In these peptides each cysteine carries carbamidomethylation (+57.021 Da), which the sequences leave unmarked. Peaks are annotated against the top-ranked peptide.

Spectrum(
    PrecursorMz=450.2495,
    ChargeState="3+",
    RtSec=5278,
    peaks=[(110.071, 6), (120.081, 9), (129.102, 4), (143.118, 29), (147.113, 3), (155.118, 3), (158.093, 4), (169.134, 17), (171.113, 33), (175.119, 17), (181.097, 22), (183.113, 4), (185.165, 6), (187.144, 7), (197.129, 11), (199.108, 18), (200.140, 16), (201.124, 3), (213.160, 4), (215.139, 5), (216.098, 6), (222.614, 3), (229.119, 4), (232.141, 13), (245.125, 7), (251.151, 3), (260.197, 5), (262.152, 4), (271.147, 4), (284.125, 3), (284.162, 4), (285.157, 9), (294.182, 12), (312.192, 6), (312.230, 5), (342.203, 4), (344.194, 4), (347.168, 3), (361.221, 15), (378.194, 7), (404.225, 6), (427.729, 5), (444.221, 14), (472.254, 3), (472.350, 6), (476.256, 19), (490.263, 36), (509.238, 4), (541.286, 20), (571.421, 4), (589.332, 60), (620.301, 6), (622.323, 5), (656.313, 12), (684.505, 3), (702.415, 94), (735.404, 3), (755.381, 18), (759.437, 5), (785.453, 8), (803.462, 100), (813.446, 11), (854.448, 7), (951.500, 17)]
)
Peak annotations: 175.119: y1 +R, 232.141: y2 +G, 404.225: y4 +AT, 541.286: y5 +H, 271.147: y5^2, 656.313: y6 +D, 755.381: y7 +V, 378.194: y7^2, 854.448: y8 +V, 427.729: y8^2, 951.500: y9 +P, 476.256: y9^2, 171.113: b2 +GI, 285.157: b3 +N, 158.093: y1-NH3, 143.118: a2, 110.071: imm. H
Peptide call: GINIPVVDHATGR - 99%
Modifications: none
Calculated mass: 1347.7259 Da
Error: +0.6 ppm
Matched intensity: 28%
Backbone bonds with an ion: 10 of 12
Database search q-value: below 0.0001
Protein: Carbamoyl phosphate synthase small chain (carA, P9WPK5)
Residues the ladder does not order: G1-I2, A10-T11

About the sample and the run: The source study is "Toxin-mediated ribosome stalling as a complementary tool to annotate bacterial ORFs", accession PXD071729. Sample: Mycobacterium tuberculosis H37Rv. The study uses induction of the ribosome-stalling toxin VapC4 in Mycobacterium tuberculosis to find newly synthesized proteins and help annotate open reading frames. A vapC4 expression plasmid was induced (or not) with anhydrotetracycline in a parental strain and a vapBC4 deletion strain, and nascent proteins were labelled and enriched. Cleaved with trypsin. Instrument used: Orbitrap Eclipse.